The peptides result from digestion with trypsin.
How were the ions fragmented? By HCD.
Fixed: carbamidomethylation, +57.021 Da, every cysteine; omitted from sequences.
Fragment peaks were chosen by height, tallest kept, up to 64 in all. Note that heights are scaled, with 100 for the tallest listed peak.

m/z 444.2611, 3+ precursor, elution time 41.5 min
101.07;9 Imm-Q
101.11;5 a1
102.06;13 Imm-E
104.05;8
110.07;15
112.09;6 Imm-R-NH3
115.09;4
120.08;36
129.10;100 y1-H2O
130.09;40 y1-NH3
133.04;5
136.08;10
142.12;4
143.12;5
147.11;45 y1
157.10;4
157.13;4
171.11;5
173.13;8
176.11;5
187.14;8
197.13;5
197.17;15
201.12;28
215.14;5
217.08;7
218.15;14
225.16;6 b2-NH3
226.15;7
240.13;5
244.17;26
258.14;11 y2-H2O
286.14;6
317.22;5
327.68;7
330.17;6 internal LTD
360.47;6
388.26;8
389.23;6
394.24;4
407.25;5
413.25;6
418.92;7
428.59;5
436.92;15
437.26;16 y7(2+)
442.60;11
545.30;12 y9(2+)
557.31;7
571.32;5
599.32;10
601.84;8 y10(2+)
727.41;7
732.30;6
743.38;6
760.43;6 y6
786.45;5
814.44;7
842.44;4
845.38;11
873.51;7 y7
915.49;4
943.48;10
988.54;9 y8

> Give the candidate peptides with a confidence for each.
KLTDLQRSLEK (confidence 99%)

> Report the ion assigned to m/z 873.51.
m/z: 873.51 | Ion: y7 | Description: the last 7 residues (LQRSLEK), charge 1+

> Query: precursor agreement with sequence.
Compared with the calculated m/z (444.2611), the error amounts to -0.1 ppm.

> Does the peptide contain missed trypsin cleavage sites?
After K1 and R7; 2 in total.

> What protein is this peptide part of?
A-kinase anchor protein 9 (Akap9, Q70FJ1), residues 2495 to 2505.